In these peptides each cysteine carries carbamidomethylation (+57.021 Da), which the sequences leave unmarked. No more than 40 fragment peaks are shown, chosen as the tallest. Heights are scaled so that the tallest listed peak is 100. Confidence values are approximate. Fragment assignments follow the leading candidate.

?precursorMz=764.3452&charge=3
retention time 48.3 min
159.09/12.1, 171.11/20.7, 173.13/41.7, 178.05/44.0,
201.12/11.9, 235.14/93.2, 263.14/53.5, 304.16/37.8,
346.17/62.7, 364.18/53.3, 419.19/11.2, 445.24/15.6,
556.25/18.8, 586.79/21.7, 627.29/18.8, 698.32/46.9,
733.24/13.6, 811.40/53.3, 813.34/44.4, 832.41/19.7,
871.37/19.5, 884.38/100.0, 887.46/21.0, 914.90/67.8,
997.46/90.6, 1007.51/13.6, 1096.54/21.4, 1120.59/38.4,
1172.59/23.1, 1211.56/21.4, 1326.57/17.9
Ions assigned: 159.09 is immonium W; 173.13 is internal-TV-CO; 201.12 is internal-TV; 235.14 is a2; 263.14 is b2; 304.16 is y2; 346.17 is b3-H2O; 364.18 is b3; 419.19 is y3; 445.24 is b4-H2O; 556.25 is y4; 627.29 is y5; 698.32 is y6; 813.34 is y7; 871.37 is y16++; 884.38 is y8; 914.90 is y17++; 997.46 is y9; 1096.54 is y10; 1211.56 is y11
Proposed sequence: VYTVSGGDWDDVIADAAHDER (99%)
Formula: C98H143N27O37 | Bond coverage: 14 of 20 | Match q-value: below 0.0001 | Source protein: NADH-quinone oxidoreductase subunit D (nuoD, A0A9R0U5Z0) | Precursor neutral mass: 2290.014 Da | Stretches of unproven order: V1-Y2, G6-D10, E20-R21

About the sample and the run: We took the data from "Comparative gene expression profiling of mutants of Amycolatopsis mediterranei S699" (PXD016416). Sample from Amycolatopsis mediterranei S699. Recorded for this sample: material: cells. The digest was prepared with trypsin. Note that the instrument was Q Exactive.